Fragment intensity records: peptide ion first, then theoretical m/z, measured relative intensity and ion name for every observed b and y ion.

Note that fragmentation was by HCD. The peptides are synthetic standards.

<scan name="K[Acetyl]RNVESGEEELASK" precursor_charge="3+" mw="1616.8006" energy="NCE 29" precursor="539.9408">
<masses>147.113 221.132 234.145 270.666 305.182 327.214 335.188 378.704 407.214 418.266 441.257 471.736 475.227 536.257 540.325 547.309 600.778 669.368 676.351 756.400 805.394 813.421 862.415 942.464 949.447 1071.506 1078.490 1200.549</masses>
<heights>90 20 240 180 350 40 370 140 40 200 420 70 110 50 1000 310 70 770 720 210 270 240 460 100 990 40 70 40</heights>
<ann>"y_1" "b_3 2+" "y_2" "b_4 2+" "y_3" "b_2" "b_5 2+" "b_6 2+" "b_7 2+" "y_4" "b_3" "b_8 2+" "y_9 2+" "b_9 2+" "b_4" "y_5" "b_10 2+" "b_5" "y_6" "b_6" "y_7" "b_7" "y_8" "b_8" "y_9" "b_9" "y_10" "b_10"</ann>
</scan>

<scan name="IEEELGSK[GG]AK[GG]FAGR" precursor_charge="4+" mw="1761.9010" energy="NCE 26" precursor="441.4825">
<masses>175.119 225.627 232.140 243.134 303.178 346.696 364.868 372.177 382.214 383.876 421.570 450.246 501.219 503.283 546.799 550.613 575.310 614.303 631.852 671.325 692.384 696.373 763.421 1092.591</masses>
<heights>50 50 270 610 640 240 60 240 230 50 50 980 640 270 700 50 1000 60 270 50 140 80 220 20</heights>
<ann>"y_1" "y_4 2+" "y_2" "b_2" "y_3" "y_5 2+" "y_8 3+" "b_3" "y_6 2+" "y_9 3+" "y_10 3+" "y_4" "b_4" "y_7 2+" "y_8 2+" "y_13 3+" "y_9 2+" "b_5" "y_10 2+" "b_6" "y_5" "y_11 2+" "y_6" "y_8"</ann>
</scan>

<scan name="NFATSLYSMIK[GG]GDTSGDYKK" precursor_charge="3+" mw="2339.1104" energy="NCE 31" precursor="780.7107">
<masses>147.113 262.119 275.208 333.156 434.203 438.271 606.796 610.320 663.338 697.352 728.859 772.375 798.399 853.906 910.448 913.426 953.964 970.448 1004.488 1040.007 1212.585 1325.670 1543.742 1706.805</masses>
<heights>100 630 50 420 80 210 120 80 70 80 130 290 200 380 170 80 390 680 670 1000 320 100 110 40</heights>
<ann>"y_1" "b_2" "y_2" "b_3" "b_4" "y_3" "y_10 2+" "y_5" "y_11 2+" "y_6" "y_12 2+" "y_13 2+" "y_7" "y_14 2+" "y_15 2+" "y_8" "y_16 2+" "y_9" "y_17 2+" "y_18 2+" "y_10" "y_11" "y_13" "y_14"</ann>
</scan>

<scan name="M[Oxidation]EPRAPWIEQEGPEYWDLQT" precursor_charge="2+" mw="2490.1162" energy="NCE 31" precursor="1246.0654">
<masses>120.066 248.124 277.085 361.208 476.235 530.239 601.276 627.800 662.314 698.329 720.832 769.359 825.378 833.880 884.408 915.412 997.492 1008.451 1051.473 1065.965 1108.026 1122.507 1126.535 1186.536 1254.594 1365.596 1383.636 1440.658 1666.753 1829.816</masses>
<heights>80 680 190 200 50 390 700 40 220 80 130 30 250 340 490 250 1000 170 150 220 90 190 730 50 530 70 860 510 230 130</heights>
<ann>"y_1" "y_2" "b_2" "y_3" "y_4" "b_4" "b_5" "b_10 2+" "y_5" "b_6" "b_12 2+" "b_13 2+" "y_6" "b_14 2+" "b_7" "b_15 2+" "b_8" "b_16 2+" "y_8" "b_17 2+" "y_18 2+" "b_18 2+" "b_9" "b_19 2+" "b_10" "y_11" "b_11" "b_12" "b_14" "b_15"</ann>
</scan>

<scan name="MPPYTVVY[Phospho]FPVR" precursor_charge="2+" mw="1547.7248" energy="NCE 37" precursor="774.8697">
<masses>175.119 229.101 326.153 371.240 518.309 660.823 709.349 761.338 860.407 959.475 1060.523 1223.586 1320.639</masses>
<heights>350 110 260 190 140 80 400 280 700 500 760 330 1000</heights>
<ann>"y_1" "b_2" "b_3" "y_3" "y_4" "y_10 2+" "y_11 2+" "y_5" "y_6" "y_7" "y_8" "y_9" "y_10"</ann>
</scan>

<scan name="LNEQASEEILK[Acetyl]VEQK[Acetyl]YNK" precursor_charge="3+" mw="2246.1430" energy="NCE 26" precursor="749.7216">
<masses>147.113 228.134 261.156 357.177 424.219 475.751 560.803 594.325 617.346 649.335 722.383 851.426 901.390 950.494 1014.474 1120.600 1127.558 1233.684</masses>
<heights>270 190 260 90 240 70 70 230 130 120 440 890 290 1000 360 430 240 210</heights>
<ann>"y_1" "b_2" "y_2" "b_3" "y_3" "y_7 2+" "y_8 2+" "y_4" "y_9 2+" "b_11 2+" "y_5" "y_6" "b_8" "y_7" "b_9" "y_8" "b_10" "y_9"</ann>
</scan>